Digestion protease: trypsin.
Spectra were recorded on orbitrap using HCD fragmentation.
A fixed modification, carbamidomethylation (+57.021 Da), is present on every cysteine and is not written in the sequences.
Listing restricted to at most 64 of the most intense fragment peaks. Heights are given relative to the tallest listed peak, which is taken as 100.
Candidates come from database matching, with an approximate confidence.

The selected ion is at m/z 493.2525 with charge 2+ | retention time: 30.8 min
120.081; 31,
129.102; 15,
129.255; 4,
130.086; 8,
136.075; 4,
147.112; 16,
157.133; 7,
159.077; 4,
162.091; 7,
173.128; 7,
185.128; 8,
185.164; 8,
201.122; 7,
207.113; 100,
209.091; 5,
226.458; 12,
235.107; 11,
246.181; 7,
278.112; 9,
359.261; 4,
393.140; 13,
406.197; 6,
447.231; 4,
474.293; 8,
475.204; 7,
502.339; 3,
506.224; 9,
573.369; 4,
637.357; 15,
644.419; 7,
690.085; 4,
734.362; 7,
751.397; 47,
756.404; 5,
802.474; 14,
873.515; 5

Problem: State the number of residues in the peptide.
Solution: Residue count: 8.

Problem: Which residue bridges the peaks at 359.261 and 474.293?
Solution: The observed gap, 115.032, agrees with the residue mass of aspartate (D), 115.027.

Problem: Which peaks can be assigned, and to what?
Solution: 207.113 -> a(2); 751.397 -> y(6); 120.081 -> immonium F; 147.112 -> y(1); 129.102 -> y(1)-H2O; 637.357 -> y(5); 393.140 -> internal-NYD; 235.107 -> b(2); 278.112 -> internal-NY; 506.224 -> internal-NYDL; 130.086 -> y(1)-NH3; 474.293 -> y(4); 734.362 -> y(6)-NH3; 246.181 -> y(2); 136.075 -> immonium Y; 359.261 -> y(3)

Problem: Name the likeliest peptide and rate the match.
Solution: SFNYDLVK (very high, 99%)

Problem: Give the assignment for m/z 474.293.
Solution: The peak at m/z 474.293 is y(4): the last 4 residues (DLVK), charge 1+.